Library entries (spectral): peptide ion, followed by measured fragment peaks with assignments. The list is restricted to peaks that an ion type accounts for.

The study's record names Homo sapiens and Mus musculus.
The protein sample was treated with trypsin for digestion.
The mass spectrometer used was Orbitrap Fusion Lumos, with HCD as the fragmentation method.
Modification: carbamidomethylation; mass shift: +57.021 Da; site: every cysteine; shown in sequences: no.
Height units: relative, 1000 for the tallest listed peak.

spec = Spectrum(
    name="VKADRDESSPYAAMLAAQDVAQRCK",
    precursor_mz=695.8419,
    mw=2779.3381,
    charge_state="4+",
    msms=[(147.113, 50, "y1"), (157.133, 60, "internal-LA-CO"), (185.128, 59, "internal-LA"), (228.170, 92, "b2"), (233.128, 196, "internal-PY-CO"), (261.123, 118, "internal-PY"), (274.122, 43, "internal-AAM"), (307.143, 47, "y2"), (316.169, 63, "internal-AML"), (332.160, 110, "internal-PYA"), (381.208, 94, "y6++"), (387.206, 61, "internal-AAML"), (403.198, 52, "internal-PYAA"), (451.222, 43, "b8++"), (463.245, 85, "y3"), (485.733, 138, "b9-H2O++"), (494.238, 57, "y8-NH3++"), (494.739, 285, "b9++"), (502.751, 78, "y8++"), (534.257, 128, "b10-H2O++"), (538.270, 197, "y9++"), (543.265, 240, "b10++"), (573.788, 391, "y10++"), (591.304, 96, "y4"), (598.300, 538, "y16+++"), (624.797, 278, "b11++"), (630.330, 483, "y11++"), (651.310, 53, "b12-H2O++"), (660.316, 339, "b12++"), (662.341, 272, "y5"), (671.075, 120, "y24++++"), (671.326, 154, "y24++++ 13C"), (686.833, 90, "b13-H2O++"), (687.336, 102, "y12-NH3++"), (691.339, 47, "parent-H2O++++"), (691.589, 62, "parent-NH3++++"), (691.838, 97, "parent-NH3++++ 13C"), (731.370, 766, "y13++"), (761.352, 117, "b14++"), (761.412, 155, "y6"), (761.856, 133, "b14++ 13C"), (766.888, 982, "y14++"), (789.711, 48, "y21+++"), (814.407, 55, "b7"), (817.897, 91, "b15++"), (828.056, 62, "y22+++"), (848.420, 500, "y15++"), (851.733, 1000, "y23+++"), (876.436, 279, "y7"), (883.428, 67, "b8-H2O"), (894.431, 165, "y24+++"), (896.946, 569, "y16++"), (901.438, 85, "b8"), (940.462, 62, "y17++"), (960.474, 92, "a9"), (970.459, 357, "b9-H2O"), (987.472, 63, "y8-NH3"), (988.470, 610, "b9"), (1004.495, 262, "y8"), (1058.508, 48, "y9-NH3"), (1059.507, 51, "y9-NH3 13C"), (1075.531, 312, "y9"), (1129.548, 42, "y10-NH3"), (1146.570, 368, "y10"), (1248.580, 75, "b11"), (1259.654, 125, "y11"), (1319.621, 61, "b12"), (1390.678, 80, "parent++")]
)
Match probability: 99%

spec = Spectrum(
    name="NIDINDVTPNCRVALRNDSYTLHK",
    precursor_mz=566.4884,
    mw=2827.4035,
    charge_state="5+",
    msms=[(147.113, 86, "y1"), (157.134, 86, "internal-AL-CO"), (183.113, 113, "internal-VT-H2O"), (185.129, 44, "internal-AL"), (200.140, 810, "a2"), (201.124, 659, "internal-VT"), (211.108, 36, "b2-NH3"), (228.135, 211, "b2"), (229.119, 107, "internal-ID"), (230.077, 61, "internal-ND"), (266.162, 56, "y2-H2O"), (284.172, 127, "y2"), (326.135, 37, "b3-NH3"), (329.147, 36, "internal-NDV"), (343.162, 249, "b3"), (456.246, 58, "b4"), (458.189, 105, "internal-DIND"), (498.304, 41, "y4"), (570.290, 31, "b5"), (648.668, 948, "y16+++"), (668.288, 35, "b6-NH3"), (682.350, 1000, "y17+++"), (685.315, 194, "b6"), (715.373, 338, "y18+++"), (748.392, 61, "y6"), (753.715, 290, "y19+++"), (756.371, 40, "b13++"), (791.729, 529, "y20+++")]
)
Match probability: 99%

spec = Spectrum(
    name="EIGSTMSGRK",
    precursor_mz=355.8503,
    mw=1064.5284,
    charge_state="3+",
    msms=[(145.061, 67, "internal-GS"), (147.113, 23, "y1"), (161.092, 29, "internal-ST-CO"), (171.076, 34, "internal-ST-H2O"), (189.087, 33, "internal-ST"), (205.101, 154, "internal-TM-CO"), (215.085, 23, "internal-TM-H2O"), (215.139, 274, "a2"), (224.138, 27, "y4++"), (225.123, 105, "b2-H2O"), (228.098, 271, "internal-GST-H2O"), (233.096, 33, "internal-TM"), (243.134, 12, "b2"), (246.109, 32, "internal-GST"), (289.658, 100, "y5++"), (301.162, 39, "internal-SGR"), (331.176, 177, "y6-H2O++"), (340.182, 168, "y6++"), (343.209, 13, "y3-NH3"), (360.236, 150, "y3"), (374.692, 28, "y7-H2O++"), (375.188, 14, "y7-NH3++"), (383.698, 137, "y7++"), (403.203, 70, "y8-H2O++"), (412.208, 216, "y8++"), (429.257, 55, "y4-H2O"), (430.241, 60, "y4-NH3"), (432.203, 22, "internal-MSGR"), (447.268, 1000, "y4"), (560.297, 27, "y5-H2O"), (561.283, 28, "y5-NH3"), (578.308, 641, "y5"), (661.345, 32, "y6-H2O"), (662.335, 18, "y6-NH3"), (679.355, 270, "y6"), (766.389, 16, "y7"), (823.408, 44, "y8")]
)
Match probability: 99%

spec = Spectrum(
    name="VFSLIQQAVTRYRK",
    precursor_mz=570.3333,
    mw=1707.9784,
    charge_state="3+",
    msms=[(219.149, 306, "a2"), (235.108, 12, "internal-FS"), (247.145, 107, "b2"), (316.166, 34, "b3-H2O"), (334.177, 41, "b3"), (429.250, 15, "b4-H2O"), (511.295, 22, "y8++"), (564.331, 17, "parent-H2O+++"), (566.817, 13, "y9-NH3++"), (575.329, 145, "y9++"), (623.358, 15, "y10-NH3++"), (631.871, 210, "y10++"), (722.924, 23, "y12-H2O++"), (731.929, 1000, "y12++"), (796.458, 37, "y13-H2O++"), (796.957, 44, "y13-NH3++"), (805.463, 239, "y13++")]
)
Match probability: 99%

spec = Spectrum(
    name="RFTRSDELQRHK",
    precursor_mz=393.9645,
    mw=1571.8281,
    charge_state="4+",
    msms=[(147.113, 924, "y1"), (266.161, 83, "y2-H2O"), (276.156, 131, "y4-NH3++"), (281.167, 77, "b4++"), (382.196, 1000, "b6++"), (389.462, 545, "parent-H2O++++"), (389.710, 418, "parent-NH3++++"), (396.728, 82, "y6-H2O++"), (430.562, 353, "b10+++"), (446.718, 691, "b7++"), (476.249, 126, "b11+++"), (476.579, 177, "b11+++ 13C"), (567.288, 148, "b9++"), (636.827, 159, "b10-NH3++"), (645.340, 173, "b10++"), (645.839, 181, "b10++ 13C")]
)
Match probability: 99%